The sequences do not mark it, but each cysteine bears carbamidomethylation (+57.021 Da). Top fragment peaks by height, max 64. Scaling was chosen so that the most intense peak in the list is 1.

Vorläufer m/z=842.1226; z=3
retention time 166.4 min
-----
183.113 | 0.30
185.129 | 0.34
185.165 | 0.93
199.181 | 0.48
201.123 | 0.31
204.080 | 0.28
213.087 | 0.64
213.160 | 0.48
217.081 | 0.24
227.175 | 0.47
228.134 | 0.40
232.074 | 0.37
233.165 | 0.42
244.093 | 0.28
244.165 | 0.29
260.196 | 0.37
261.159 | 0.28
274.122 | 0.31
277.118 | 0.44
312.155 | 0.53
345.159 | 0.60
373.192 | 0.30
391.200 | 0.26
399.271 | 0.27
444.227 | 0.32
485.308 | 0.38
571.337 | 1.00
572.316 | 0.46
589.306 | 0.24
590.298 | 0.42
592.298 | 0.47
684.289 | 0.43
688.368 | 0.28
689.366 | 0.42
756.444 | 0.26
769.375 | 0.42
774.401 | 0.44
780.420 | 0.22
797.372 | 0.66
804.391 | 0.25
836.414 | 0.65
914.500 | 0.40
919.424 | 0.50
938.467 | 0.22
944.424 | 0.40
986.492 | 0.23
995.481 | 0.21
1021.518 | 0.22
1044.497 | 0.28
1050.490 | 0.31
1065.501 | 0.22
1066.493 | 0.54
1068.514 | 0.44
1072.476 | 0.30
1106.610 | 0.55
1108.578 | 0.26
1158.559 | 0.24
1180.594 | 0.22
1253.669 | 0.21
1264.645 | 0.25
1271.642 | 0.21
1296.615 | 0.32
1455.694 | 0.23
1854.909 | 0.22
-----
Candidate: VICAILENYQTEHGIIVPDVLK
Confidence: 0.90
Modified residues: only the fixed ones
Formula: C114H186N28O34S
Theoretical neutral mass: 2523.3407 Da
Matched intensity: 15%
Species: Schistosoma mansoni
Residues the ladder does not order: V1-I2, I5-I16, P18-V20, L21-K22
Assignments:
-----
183.113 | 0.30 [none]
185.129 | 0.34 [none]
185.165 | 0.93 [a2]
199.181 | 0.48 [none]
201.123 | 0.31 [none]
204.080 | 0.28 [none]
213.087 | 0.64 [none]
213.160 | 0.48 [b2]
217.081 | 0.24 [none]
227.175 | 0.47 [none]
228.134 | 0.40 [none]
232.074 | 0.37 [none]
233.165 | 0.42 [none]
244.093 | 0.28 [none]
244.165 | 0.29 [none]
260.196 | 0.37 [y2]
261.159 | 0.28 [none]
274.122 | 0.31 [none]
277.118 | 0.44 [none]
312.155 | 0.53 [none]
345.159 | 0.60 [none]
373.192 | 0.30 [b3]
391.200 | 0.26 [none]
399.271 | 0.27 [none]
444.227 | 0.32 [b4]
485.308 | 0.38 [none]
571.337 | 1.00 [y5]
572.316 | 0.46 [none]
589.306 | 0.24 [none]
590.298 | 0.42 [none]
592.298 | 0.47 [none]
684.289 | 0.43 [none]
688.368 | 0.28 [none]
689.366 | 0.42 [none]
756.444 | 0.26 [none]
769.375 | 0.42 [none]
774.401 | 0.44 [none]
780.420 | 0.22 [none]
797.372 | 0.66 [none]
804.391 | 0.25 [none]
836.414 | 0.65 [none]
914.500 | 0.40 [none]
919.424 | 0.50 [none]
938.467 | 0.22 [none]
944.424 | 0.40 [none]
986.492 | 0.23 [none]
995.481 | 0.21 [none]
1021.518 | 0.22 [none]
1044.497 | 0.28 [none]
1050.490 | 0.31 [none]
1065.501 | 0.22 [none]
1066.493 | 0.54 [none]
1068.514 | 0.44 [none]
1072.476 | 0.30 [none]
1106.610 | 0.55 [none]
1108.578 | 0.26 [none]
1158.559 | 0.24 [none]
1180.594 | 0.22 [none]
1253.669 | 0.21 [none]
1264.645 | 0.25 [none]
1271.642 | 0.21 [none]
1296.615 | 0.32 [none]
1455.694 | 0.23 [none]
1854.909 | 0.22 [b16]
-----

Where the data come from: This sample is of Schistosoma mansoni origin. Recorded for this sample: material: male posterior third (back end); time: adult, 45 days after mouse infection; sex: male. Enzyme: trypsin.